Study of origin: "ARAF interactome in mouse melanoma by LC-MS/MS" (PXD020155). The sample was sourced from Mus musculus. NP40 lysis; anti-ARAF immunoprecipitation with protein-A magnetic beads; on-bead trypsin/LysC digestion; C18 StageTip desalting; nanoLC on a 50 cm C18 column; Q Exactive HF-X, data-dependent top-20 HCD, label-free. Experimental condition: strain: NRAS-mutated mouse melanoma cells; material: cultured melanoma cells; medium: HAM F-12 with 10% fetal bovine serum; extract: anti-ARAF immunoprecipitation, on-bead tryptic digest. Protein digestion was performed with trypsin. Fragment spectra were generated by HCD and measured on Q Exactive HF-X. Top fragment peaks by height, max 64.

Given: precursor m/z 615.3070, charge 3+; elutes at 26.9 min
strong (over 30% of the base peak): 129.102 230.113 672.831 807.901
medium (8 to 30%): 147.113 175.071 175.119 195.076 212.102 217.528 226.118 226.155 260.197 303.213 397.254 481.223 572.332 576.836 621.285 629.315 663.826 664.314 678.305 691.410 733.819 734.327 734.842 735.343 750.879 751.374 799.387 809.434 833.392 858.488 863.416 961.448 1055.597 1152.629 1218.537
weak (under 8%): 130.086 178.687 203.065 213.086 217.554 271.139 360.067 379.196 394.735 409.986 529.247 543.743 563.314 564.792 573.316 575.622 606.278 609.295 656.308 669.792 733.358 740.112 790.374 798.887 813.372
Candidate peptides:
- TQNGVSEREQNGFHIK	firm
Mods: none; Elemental formula: C77H122N26O27; Precursor mass error: +1.0 ppm; Intensity explained: 48%; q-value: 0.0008; Protein: Disabled homolog 2 (Dab2, P98078); Position in protein: 377-392; Taxon: Mus musculus
Interpreted peaks:
y1 +K 147.113
y2 +I 260.197
y3 +H 397.254
y9^2 564.792
y10^2 +E 629.315
y11^2 +S 672.831
y13^2 +GV 750.879
y14^2 +N 807.901
b2 +TQ 230.113
y1-H2O 129.102
y1-NH3 130.086
y11-H2O^2 663.826
y11-NH3^2 664.314
y14-H2O^2 798.887
y14-NH3^2 799.387
y15-NH3^2 863.416
b2-H2O 212.102
b2-NH3 213.086
p-H2O^3 609.295
internal NGV 271.139
y13^2 isotope 751.374